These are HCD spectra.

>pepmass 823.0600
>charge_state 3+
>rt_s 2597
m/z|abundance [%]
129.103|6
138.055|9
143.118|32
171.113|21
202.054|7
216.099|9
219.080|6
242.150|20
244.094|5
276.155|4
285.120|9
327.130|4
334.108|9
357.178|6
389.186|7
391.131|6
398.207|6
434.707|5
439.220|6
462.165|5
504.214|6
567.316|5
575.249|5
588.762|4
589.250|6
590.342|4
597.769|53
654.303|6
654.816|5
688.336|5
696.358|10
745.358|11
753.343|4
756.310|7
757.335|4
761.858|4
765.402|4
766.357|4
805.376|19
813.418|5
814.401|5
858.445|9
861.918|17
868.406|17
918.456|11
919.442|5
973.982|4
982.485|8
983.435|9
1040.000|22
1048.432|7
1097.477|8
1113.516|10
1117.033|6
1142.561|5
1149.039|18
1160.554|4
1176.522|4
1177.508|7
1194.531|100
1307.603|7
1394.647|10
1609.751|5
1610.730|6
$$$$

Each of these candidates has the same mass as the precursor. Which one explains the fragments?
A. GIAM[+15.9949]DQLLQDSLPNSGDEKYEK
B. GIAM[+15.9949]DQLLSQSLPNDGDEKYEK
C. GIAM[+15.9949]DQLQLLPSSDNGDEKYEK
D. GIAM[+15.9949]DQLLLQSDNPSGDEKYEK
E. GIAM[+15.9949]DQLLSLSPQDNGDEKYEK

GIAM[+15.9949]DQLLSQSLPNDGDEKYEK, option B.

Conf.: 0.99
Explained peaks:
  129.103 y1-18
  143.118 a2
  171.113 b2
  216.099 int SQ
  219.080 int AM[+15.9949]
  242.150 b3
  244.094 int DQ
  276.155 y2
  327.130 int PND
  334.108 int AM[+15.9949]D
  357.178 int DQL
  389.186 b4
  391.131 int M[+15.9949]DQ
  434.707 y7^2
  439.220 y3
  462.165 int AM[+15.9949]DQ
  504.214 b5
  567.316 y4
  588.762 y10-18^2
  589.250 y10-17^2
  597.769 y10^2
  696.358 y5
  745.358 b7
  753.343 y13-17^2
  761.858 y13^2
  766.357 y20^3
  805.376 y14^2
  858.445 b8
  861.918 y15^2
  868.406 y7
  918.456 y16^2
  973.982 y17-17^2
  982.485 y17^2
  983.435 y8
  1040.000 y18^2
  1097.477 y9
  1113.516 y19^2
  1117.033 y20-64^2
  1142.561 b11-18
  1149.039 y20^2
  1160.554 b11
  1176.522 y10-18
  1177.508 y10-17
  1194.531 y10
  1307.603 y11
  1394.647 y12
  1609.751 y14